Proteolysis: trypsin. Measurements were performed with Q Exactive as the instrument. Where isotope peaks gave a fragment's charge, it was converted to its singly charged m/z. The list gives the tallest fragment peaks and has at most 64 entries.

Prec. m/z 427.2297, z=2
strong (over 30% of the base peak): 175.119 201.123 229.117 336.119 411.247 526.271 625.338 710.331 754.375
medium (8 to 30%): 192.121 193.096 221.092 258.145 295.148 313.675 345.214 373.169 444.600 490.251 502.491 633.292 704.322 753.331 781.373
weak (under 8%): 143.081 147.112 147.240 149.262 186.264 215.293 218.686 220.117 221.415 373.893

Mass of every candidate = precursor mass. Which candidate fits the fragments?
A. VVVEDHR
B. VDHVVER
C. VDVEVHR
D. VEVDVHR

Option: D; peptide: VEVDVHR. Number of matched b and y ions: 2 for A, 2 for B, 3 for C and 6 for D.

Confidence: firm
Annotated peaks: y1+ 175.119; a2+ 201.123; b2+ 229.117; y2-NH3+ 295.148; y3+ 411.247; y4+ 526.271; y5+ 625.338; y6+ 754.375